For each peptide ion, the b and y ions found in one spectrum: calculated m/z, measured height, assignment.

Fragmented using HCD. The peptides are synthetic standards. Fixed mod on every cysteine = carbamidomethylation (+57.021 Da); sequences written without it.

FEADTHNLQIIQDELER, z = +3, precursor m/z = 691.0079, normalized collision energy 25
> m=175.1190 i=0.05 "y1"
> m=277.1183 i=0.38 "b2"
> m=304.1616 i=0.04 "y2"
> m=348.1554 i=0.04 "b3"
> m=395.1905 i=0.10 "y6 2+"
> m=408.1696 i=0.04 "b7 2+"
> m=417.2456 i=0.06 "y3"
> m=451.7325 i=0.19 "y7 2+"
> m=463.1823 i=0.02 "b4"
> m=464.7116 i=0.05 "b8 2+"
> m=508.2746 i=0.05 "y8 2+"
> m=528.7409 i=0.62 "b9 2+"
> m=546.2882 i=0.12 "y4"
> m=572.3038 i=0.03 "y9 2+"
> m=585.2829 i=0.49 "b10 2+"
> m=641.8250 i=0.09 "b11 2+"
> m=661.3151 i=0.44 "y5"
> m=701.2889 i=0.01 "b6"
> m=705.8542 i=0.06 "b12 2+"
> m=763.3677 i=0.03 "b13 2+"
> m=789.3737 i=1.00 "y6"
> m=804.9207 i=0.09 "y13 2+"
> m=815.3318 i=0.04 "b7"
> m=827.8890 i=0.03 "b14 2+"
> m=862.4341 i=0.09 "y14 2+"
> m=897.9527 i=0.87 "y15 2+"
> m=902.4578 i=0.63 "y7"
> m=928.4159 i=0.13 "b8"
> m=962.4739 i=0.13 "y16 2+"
> m=1015.5419 i=0.26 "y8"
> m=1056.4745 i=0.39 "b9"
> m=1143.6005 i=0.06 "y9"
> m=1169.5586 i=0.34 "b10"
> m=1256.6844 i=0.02 "y10"
> m=1282.6426 i=0.08 "b11"

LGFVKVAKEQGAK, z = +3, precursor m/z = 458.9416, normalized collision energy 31
> m=147.1128 i=0.10 "y1"
> m=171.1128 i=0.11 "b2"
> m=218.1499 i=0.02 "y2"
> m=275.1714 i=0.05 "y3"
> m=318.1812 i=0.05 "b3"
> m=330.6874 i=0.01 "y6 2+"
> m=366.2060 i=0.02 "y7 2+"
> m=403.2299 i=0.06 "y4"
> m=415.7402 i=0.04 "y8 2+"
> m=417.2496 i=0.01 "b4"
> m=479.7876 i=0.26 "y9 2+"
> m=529.3218 i=0.19 "y10 2+"
> m=532.2725 i=0.07 "y5"
> m=545.3446 i=0.01 "b5"
> m=602.8561 i=0.22 "y11 2+"
> m=614.8561 i=0.02 "b12 2+"
> m=631.3668 i=1.00 "y12 2+"
> m=660.3675 i=0.06 "y6"
> m=731.4046 i=0.16 "y7"
> m=830.4730 i=0.15 "y8"
> m=958.5680 i=0.07 "y9"

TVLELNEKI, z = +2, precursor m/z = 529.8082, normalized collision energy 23
> m=132.1019 i=0.03 "y1"
> m=201.1234 i=0.52 "b2"
> m=260.1969 i=0.02 "y2"
> m=314.2074 i=0.07 "b3"
> m=389.2395 i=0.01 "y3"
> m=429.7502 i=0.14 "y7 2+"
> m=443.2500 i=0.05 "b4"
> m=464.2609 i=0.03 "b8 2+"
> m=479.2844 i=0.02 "y8 2+"
> m=503.2824 i=0.06 "y4"
> m=556.3341 i=0.02 "b5"
> m=616.3665 i=0.11 "y5"
> m=745.4091 i=0.21 "y6"
> m=799.4196 i=0.02 "b7"
> m=858.4931 i=1.00 "y7"
> m=927.5146 i=0.02 "b8"
> m=957.5615 i=0.02 "y8"

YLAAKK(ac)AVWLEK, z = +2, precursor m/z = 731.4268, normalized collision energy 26
> m=147.1128 i=0.20 "y1"
> m=276.1554 i=0.25 "y2"
> m=277.1547 i=0.38 "b2"
> m=348.1918 i=0.34 "b3"
> m=389.2395 i=0.23 "y3"
> m=419.2289 i=0.14 "b4"
> m=444.2711 i=0.02 "b8 2+"
> m=522.3160 i=0.17 "y8 2+"
> m=537.3107 i=0.09 "b9 2+"
> m=547.3239 i=0.05 "b5"
> m=557.8346 i=0.28 "y9 2+"
> m=575.3188 i=0.33 "y4"
> m=593.3531 i=1.00 "y10 2+"
> m=593.8528 i=0.20 "b10 2+"
> m=649.8952 i=0.31 "y11 2+"
> m=658.3741 i=0.05 "b11 2+"
> m=674.3872 i=0.13 "y5"
> m=717.4294 i=0.17 "b6"
> m=745.4243 i=0.29 "y6"
> m=788.4665 i=0.10 "b7"
> m=887.5349 i=0.25 "b8"
> m=915.5298 i=0.47 "y7"
> m=1043.6248 i=0.32 "y8"
> m=1073.6143 i=0.18 "b9"
> m=1114.6619 i=0.31 "y9"
> m=1185.6990 i=0.49 "y10"
> m=1186.6982 i=0.27 "b10"
> m=1315.7408 i=0.16 "b11"

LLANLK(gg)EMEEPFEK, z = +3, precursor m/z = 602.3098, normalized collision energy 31
> m=147.1128 i=0.18 "y1"
> m=227.1754 i=0.65 "b2"
> m=260.6419 i=0.03 "y4 2+"
> m=276.1554 i=0.14 "y2"
> m=298.2125 i=0.07 "b3"
> m=412.2554 i=0.11 "b4"
> m=423.2238 i=0.08 "y3"
> m=448.7636 i=0.01 "b7 2+"
> m=455.2048 i=0.02 "y7 2+"
> m=520.2766 i=1.00 "y4"
> m=525.3395 i=0.08 "b5"
> m=640.7950 i=0.31 "y9 2+"
> m=649.3192 i=0.28 "y5"
> m=697.3370 i=0.34 "y10 2+"
> m=754.3585 i=0.13 "y11 2+"
> m=767.4774 i=0.03 "b6"
> m=778.3618 i=0.39 "y6"
> m=789.8771 i=0.56 "y12 2+"
> m=846.4191 i=0.20 "y13 2+"
> m=896.5200 i=0.05 "b7"
> m=909.4022 i=0.44 "y7"
> m=1027.5604 i=0.01 "b8"
> m=1038.4448 i=0.55 "y8"
> m=1280.5828 i=0.15 "y9"
> m=1393.6667 i=0.03 "y10"